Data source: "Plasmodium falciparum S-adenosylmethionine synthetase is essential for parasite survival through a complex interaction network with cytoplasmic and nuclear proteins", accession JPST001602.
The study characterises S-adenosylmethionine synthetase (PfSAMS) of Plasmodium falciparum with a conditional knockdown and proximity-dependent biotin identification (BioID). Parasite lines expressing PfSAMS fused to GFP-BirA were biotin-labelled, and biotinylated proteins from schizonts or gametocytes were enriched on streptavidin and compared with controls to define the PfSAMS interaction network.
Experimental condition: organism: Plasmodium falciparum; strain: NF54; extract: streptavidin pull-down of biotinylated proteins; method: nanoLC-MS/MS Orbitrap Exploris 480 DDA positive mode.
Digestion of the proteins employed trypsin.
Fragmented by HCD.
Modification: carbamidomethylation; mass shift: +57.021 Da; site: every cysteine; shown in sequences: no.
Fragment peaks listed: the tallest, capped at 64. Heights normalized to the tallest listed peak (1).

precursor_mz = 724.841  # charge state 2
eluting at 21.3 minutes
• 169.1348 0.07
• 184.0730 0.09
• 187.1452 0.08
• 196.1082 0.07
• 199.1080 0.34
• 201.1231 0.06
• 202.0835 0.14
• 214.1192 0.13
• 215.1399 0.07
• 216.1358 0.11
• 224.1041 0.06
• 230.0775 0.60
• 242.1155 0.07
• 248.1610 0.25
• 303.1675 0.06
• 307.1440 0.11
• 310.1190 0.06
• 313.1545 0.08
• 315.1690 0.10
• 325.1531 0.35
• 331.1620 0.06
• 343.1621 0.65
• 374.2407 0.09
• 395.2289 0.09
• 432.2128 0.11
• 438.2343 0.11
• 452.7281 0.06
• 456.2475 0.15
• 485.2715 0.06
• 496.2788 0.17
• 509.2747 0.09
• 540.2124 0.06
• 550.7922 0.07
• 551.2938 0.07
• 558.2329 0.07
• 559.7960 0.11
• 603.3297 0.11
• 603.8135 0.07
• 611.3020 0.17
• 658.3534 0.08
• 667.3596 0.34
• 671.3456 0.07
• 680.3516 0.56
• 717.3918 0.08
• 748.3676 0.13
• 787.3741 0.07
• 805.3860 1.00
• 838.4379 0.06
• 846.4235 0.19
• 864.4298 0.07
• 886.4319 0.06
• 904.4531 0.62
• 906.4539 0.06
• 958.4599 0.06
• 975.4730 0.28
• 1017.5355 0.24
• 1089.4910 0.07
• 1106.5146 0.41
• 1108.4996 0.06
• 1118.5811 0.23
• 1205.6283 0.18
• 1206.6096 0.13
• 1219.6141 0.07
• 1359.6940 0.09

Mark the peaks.
a2+ at 202.0835, b2+ at 230.0775, a3+ at 315.1690, b3-H2O+ at 325.1531, b3+ at 343.1621, y3+ at 374.2407, y4-NH3+ at 485.2715, y6+ at 717.3918, y7+ at 846.4235, y8-NH3+ at 958.4599, y8+ at 975.4730, y9-NH3+ at 1089.4910, y9+ at 1106.5146, y10+ at 1219.6141

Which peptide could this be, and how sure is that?
NDIMEENTQNLK 0.99

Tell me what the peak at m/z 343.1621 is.
The identity of the m/z 343.1621 peak is b3+: the first 3 residues (NDI), charge 1+.

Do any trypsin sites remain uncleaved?
None were missed.